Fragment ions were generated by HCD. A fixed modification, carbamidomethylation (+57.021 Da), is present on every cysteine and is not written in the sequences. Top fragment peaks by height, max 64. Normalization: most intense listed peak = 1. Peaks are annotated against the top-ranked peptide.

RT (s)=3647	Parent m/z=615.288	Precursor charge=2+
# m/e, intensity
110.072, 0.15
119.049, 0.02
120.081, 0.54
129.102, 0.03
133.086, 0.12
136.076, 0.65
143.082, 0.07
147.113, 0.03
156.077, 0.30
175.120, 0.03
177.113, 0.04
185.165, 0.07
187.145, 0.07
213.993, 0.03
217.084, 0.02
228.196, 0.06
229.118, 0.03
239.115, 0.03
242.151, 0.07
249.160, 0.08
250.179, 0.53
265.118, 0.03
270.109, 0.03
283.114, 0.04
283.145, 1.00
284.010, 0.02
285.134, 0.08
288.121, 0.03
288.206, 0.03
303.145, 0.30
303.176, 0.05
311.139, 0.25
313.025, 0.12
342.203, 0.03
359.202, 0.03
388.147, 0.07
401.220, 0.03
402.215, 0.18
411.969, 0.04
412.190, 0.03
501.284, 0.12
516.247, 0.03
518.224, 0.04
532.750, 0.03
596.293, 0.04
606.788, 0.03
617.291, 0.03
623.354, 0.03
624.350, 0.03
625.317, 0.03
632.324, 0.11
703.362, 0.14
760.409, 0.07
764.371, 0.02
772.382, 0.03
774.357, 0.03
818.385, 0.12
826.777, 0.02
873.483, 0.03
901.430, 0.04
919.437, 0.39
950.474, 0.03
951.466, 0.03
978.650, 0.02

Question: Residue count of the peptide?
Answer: Length: 10 residues.

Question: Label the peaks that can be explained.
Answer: 156.08 -> y1, 303.15 -> y2, 402.22 -> y3, 501.28 -> y4, 632.32 -> y5, 703.36 -> y6, 818.39 -> y7, 919.44 -> y8, 311.14 -> b2, 412.19 -> b3, 285.13 -> y2-H2O, 901.43 -> y8-H2O, 532.75 -> y9-H2O++, 283.15 -> a2, 217.08 -> TD internal, 265.12 -> YT internal, 270.11 -> TDA-H2O internal, 288.12 -> TDA internal, 401.22 -> AMVV internal, 110.07 -> immonium H, 120.08 -> immonium F, 136.08 -> immonium Y

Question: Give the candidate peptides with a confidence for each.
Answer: FYTDAMVVFH (0.99)

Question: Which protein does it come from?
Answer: Beta,beta-carotene 15,15'-dioxygenase (BCO1, Q9HAY6), residues 299 to 308.